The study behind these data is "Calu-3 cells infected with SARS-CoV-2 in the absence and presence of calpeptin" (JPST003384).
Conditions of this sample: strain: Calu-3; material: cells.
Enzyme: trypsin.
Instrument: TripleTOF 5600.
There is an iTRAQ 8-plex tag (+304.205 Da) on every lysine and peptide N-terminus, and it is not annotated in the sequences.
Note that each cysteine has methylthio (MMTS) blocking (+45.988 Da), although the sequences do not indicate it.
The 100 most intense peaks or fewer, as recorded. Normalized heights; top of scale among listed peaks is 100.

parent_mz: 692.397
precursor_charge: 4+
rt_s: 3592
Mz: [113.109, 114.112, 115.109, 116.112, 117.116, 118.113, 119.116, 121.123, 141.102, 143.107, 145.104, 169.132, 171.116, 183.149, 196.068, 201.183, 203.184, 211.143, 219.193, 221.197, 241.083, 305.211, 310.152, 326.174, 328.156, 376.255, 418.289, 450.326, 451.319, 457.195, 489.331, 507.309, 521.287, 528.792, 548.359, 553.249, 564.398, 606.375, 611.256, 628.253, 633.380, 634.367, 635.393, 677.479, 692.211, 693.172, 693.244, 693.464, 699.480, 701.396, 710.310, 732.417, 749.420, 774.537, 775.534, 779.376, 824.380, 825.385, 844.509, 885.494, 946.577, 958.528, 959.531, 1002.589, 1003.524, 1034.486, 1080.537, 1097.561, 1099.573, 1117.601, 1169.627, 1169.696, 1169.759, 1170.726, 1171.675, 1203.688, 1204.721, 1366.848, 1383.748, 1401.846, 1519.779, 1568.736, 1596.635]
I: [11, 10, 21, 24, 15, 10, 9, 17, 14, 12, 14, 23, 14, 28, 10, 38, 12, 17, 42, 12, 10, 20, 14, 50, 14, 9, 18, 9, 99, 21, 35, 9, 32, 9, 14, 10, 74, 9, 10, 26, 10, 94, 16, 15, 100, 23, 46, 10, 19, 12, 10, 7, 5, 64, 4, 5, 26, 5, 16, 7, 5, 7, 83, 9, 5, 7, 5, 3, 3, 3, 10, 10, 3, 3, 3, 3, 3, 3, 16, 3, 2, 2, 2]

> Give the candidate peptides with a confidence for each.
SELPLDPLPVPTEEGNPLLK, 0.99

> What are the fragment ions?
451.32 y1, 634.37 b3, 959.53 b6, 564.40 y2, 774.54 y4, 521.29 b2, 183.15 internal LP-CO, 628.25 internal PTEEGN, 116.11 reporter ion, 115.11 reporter ion, 457.20 internal PTEE, 305.21 tag ion, 211.14 internal LP, 121.12 reporter ion, 844.51 b5, 117.12 reporter ion, 677.48 y3, 701.40 y10 2+, 113.11 reporter ion, 118.11 reporter ion, 114.11 reporter ion, 119.12 reporter ion, 606.38 a3, 775.53 y4 isotope, 1203.69 y8

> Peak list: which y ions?
y1, y2, y3, y4, y8 and y10.

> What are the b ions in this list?
b2, b3, b5 and b6.